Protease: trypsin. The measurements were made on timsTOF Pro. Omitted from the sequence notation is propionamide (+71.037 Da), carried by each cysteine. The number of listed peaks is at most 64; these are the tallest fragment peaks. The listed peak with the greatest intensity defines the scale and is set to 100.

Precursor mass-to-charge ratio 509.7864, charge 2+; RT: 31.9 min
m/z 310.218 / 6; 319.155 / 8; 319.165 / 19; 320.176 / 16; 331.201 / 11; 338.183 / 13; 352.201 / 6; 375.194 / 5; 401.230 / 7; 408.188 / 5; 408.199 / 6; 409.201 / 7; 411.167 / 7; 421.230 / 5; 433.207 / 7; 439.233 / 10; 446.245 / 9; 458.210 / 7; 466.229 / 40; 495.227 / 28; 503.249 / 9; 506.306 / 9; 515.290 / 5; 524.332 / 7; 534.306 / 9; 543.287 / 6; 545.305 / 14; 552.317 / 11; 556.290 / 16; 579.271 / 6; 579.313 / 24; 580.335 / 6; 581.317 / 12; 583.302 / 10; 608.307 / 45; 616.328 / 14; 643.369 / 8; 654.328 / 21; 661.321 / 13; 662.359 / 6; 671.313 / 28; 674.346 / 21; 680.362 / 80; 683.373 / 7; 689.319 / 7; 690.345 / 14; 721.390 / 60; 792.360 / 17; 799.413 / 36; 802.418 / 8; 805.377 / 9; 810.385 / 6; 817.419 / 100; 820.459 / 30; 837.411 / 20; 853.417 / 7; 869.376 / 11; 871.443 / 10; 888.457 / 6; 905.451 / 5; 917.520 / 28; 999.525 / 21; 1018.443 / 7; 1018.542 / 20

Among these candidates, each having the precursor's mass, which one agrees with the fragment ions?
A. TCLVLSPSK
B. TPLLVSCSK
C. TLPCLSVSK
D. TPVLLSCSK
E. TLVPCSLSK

D, i.e. TPVLLSCSK. b and y ion matches: 2 for A, 4 for B, 1 for C, 6 for D and 2 for E.

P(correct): 0.99
Fragment matches:
m/z 408.188: y3
m/z 495.227: y4
m/z 608.307: y5
m/z 721.390: y6
m/z 820.459: y7
m/z 917.520: y8
m/z 352.201: y6-H2O 2+
Probably mixed in: SLHTLFGDK (2+), giving b3 338.183, b4 439.233, y4 466.229, b5 552.317, y5 579.313, y6 680.362, y7 817.419